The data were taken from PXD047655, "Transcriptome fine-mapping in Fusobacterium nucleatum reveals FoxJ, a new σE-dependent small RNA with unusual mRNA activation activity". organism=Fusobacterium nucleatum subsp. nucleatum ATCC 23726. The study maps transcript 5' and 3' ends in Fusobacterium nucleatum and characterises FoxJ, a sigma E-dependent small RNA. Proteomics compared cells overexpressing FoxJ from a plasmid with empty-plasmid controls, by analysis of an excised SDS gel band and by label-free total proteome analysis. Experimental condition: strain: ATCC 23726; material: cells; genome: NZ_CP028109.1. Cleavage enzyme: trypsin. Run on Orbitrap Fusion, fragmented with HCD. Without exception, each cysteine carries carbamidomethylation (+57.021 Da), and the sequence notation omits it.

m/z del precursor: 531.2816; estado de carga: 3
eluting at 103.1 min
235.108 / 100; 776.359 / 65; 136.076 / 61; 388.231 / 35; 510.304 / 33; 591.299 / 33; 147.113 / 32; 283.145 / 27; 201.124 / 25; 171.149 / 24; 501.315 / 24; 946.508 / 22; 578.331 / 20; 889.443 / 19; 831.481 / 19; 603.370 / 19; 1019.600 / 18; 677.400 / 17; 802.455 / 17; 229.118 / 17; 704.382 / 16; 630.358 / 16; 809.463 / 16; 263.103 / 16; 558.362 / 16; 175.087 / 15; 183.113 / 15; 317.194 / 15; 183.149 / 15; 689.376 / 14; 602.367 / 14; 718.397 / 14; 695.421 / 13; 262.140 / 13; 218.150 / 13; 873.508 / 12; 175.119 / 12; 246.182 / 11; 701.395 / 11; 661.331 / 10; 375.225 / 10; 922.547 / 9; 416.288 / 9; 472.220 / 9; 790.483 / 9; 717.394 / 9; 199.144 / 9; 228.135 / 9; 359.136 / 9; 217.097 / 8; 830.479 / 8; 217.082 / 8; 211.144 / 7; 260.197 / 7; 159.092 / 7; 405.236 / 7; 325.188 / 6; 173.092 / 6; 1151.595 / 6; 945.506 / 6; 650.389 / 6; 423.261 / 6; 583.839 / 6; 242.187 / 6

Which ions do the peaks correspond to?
{"147.113": "y1 +K", "218.150": "y2 +A", "558.362": "y6", "695.421": "y7 +H", "809.463": "y8 +N", "405.236": "y8++", "922.547": "y9 +L", "1019.600": "y10 +P", "510.304": "y10++", "583.839": "y11++ +F", "263.103": "b2 +DF", "201.124": "y2-NH3", "235.108": "a2", "228.135": "int(GGL)", "325.188": "int(PLN)", "136.076": "imm(Y)"}

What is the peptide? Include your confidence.
DFYFPLNHGGLLAK (prob. 99%)
Looks chimeric with: VVLHEVLTAELAAAR, charge 3, m/z 531.31; its peaks: y1 175.119, b2 199.144, y3 317.194, y4 388.231, y5 501.315, b5 578.331, y6 630.358, b6 677.400, y7 701.395, b7 790.483